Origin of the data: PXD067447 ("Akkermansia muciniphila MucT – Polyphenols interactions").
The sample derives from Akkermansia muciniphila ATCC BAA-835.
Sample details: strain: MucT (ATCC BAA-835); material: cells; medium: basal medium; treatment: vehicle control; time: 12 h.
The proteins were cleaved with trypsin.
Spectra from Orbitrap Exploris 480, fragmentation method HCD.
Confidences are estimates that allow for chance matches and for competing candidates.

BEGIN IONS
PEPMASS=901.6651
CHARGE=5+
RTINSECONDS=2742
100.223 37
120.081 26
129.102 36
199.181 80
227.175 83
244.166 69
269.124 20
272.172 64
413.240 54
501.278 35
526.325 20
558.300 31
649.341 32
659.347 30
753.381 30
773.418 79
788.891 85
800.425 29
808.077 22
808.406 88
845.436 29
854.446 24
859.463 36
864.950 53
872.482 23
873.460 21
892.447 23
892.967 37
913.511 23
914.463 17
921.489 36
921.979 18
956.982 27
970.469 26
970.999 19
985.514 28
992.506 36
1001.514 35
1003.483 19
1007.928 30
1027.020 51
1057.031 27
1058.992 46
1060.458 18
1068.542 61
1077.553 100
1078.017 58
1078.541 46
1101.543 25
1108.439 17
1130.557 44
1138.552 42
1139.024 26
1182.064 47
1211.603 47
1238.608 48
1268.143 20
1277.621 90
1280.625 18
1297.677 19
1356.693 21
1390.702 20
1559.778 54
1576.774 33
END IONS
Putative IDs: {"YNDRPWVGIQFHPESILTPNGLQLLGNFPDNVVPSGQKEK": "high, 90%"}
Mods: none; Monoisotopic mass: 4503.2975 Da; Precursor error: -1.9 ppm; Explained intensity: 32%; Bond coverage: 12 of 39; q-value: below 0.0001; Protein: Anthranilate phosphoribosyltransferase (trpD, B2ULG6); Location: 160-199; Measured neutral mass: 4503.289 Da
Fragment annotation: imm F = 120.081; y1-H2O = 129.102; internal PNG = 269.124; y12(2+) = 649.341; y7 = 773.418; b21(3+) = 808.077; y15(2+) = 808.406; y16(2+) = 864.950; y8 = 872.482; y17(2+) = 921.489; b16(2+) = 970.469; y18(2+) = 985.514; b17(2+) = 1027.020; b18-H2O(2+) = 1068.542; b18(2+) = 1077.553; b9 = 1101.543; b21(2+) = 1211.603; b22(2+) = 1268.143; y12 = 1297.677
Probably co-isolated: IIADIFEFTSKYMPK, 2+, precursor 901.98. Ions: b2 = 227.175; y2 = 244.166; b4 = 413.240; b5 = 526.325; y7 = 854.446; y8 = 1001.514; y9 = 1130.557; y10 = 1277.621; y11 = 1390.702; b13 = 1559.778; y13 = 1576.774